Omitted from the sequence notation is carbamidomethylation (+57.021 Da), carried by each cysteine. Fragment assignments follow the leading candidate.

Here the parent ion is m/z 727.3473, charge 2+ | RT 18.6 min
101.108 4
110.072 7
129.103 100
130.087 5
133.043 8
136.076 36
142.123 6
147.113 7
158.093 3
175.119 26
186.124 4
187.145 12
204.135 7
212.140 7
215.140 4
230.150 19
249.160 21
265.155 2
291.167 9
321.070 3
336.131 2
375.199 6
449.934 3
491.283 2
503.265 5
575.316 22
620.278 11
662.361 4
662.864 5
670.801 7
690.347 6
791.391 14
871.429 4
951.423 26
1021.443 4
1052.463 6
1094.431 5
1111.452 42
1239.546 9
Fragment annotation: 175.119 -> y(1) +R; 375.199 -> y(3) +AE; 575.316 -> y(5) +SL; 690.347 -> y(6) +D; 791.391 -> y(7) +T; 951.423 -> y(8) +C; 1111.452 -> y(9) +C; 1239.546 -> y(10) +K; 620.278 -> y(10)^2+; 670.801 -> y(11)^2+ +T; 215.140 -> b(2) +IT; 503.265 -> b(4) +KC; 158.093 -> y(1)-NH3; 1094.431 -> y(9)-NH3; 187.145 -> a(2); 212.140 -> internal-TK-H2O; 230.150 -> internal-TK; 321.070 -> internal-CC; 101.108 -> imm K; 133.043 -> imm C(cam)
Leading candidate: ITKCCTDSLAER
P(correct): 99%
Runners-up: none
Modified residues: only the fixed ones | Error: +6.8 ppm | Residues the ladder does not order: S8-L9, A10-E11

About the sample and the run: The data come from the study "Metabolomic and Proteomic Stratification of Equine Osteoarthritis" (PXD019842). Sample organism: Equus caballus. The enzyme used for digestion was trypsin. The spectra were recorded on Q Exactive.